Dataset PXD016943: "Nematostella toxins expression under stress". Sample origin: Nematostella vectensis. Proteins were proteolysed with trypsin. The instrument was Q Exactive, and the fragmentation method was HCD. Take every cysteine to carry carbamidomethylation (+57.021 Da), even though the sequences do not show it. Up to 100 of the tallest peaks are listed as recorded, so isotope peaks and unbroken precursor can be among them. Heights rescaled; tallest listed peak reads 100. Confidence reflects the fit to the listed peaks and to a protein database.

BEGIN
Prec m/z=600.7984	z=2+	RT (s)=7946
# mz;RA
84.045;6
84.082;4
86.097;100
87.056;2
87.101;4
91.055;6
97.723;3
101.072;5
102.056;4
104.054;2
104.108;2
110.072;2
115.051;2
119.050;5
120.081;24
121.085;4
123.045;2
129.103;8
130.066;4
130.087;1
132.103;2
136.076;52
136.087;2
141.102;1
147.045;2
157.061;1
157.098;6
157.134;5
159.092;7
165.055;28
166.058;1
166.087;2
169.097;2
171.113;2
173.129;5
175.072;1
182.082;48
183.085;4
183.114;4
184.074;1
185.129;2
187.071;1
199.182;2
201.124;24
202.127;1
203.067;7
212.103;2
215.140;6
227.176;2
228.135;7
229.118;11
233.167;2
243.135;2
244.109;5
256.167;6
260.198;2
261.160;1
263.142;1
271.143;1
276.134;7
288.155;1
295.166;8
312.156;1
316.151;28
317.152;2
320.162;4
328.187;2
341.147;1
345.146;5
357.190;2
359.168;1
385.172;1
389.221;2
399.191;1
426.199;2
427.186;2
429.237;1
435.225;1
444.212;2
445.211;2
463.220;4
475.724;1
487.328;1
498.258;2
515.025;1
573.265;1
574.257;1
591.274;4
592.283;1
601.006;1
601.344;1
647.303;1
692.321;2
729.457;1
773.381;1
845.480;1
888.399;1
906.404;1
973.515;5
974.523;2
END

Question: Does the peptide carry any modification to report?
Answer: Modifications to report: none.

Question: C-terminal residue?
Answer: Tyrosine, written Y.

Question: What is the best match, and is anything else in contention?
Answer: SDLFQTVDLY
Estimated probability: 99%
Not ruled out: none close

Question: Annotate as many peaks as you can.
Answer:
84.045 → Imm-Q-NH3
86.097 → Imm-L/I
87.101 → Imm-L/I isotope
101.072 → Imm-Q
120.081 → Imm-F
121.085 → Imm-F isotope
136.076 → Imm-Y
173.129 → int TV-CO
175.072 → a2
182.082 → y1
183.085 → y1 isotope
183.114 → int TV-H2O
201.124 → int TV
202.127 → int TV isotope
203.067 → b2
229.118 → int DL
233.167 → int LF-CO
261.160 → int LF
276.134 → int FQ
288.155 → a3
295.166 → y2
316.151 → b3
317.152 → b3 isotope
328.187 → int VDL
389.221 → int LFQ
429.237 → int TVDL
435.225 → a4
444.212 → int QTVD
445.211 → b4-H2O
463.220 → b4
573.265 → b5-H2O
574.257 → b5-NH3
591.274 → b5
592.283 → b5 isotope
692.321 → b6
773.381 → b7-H2O

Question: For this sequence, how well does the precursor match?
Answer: Error in ppm: +9.3 (calculated m/z 600.7928).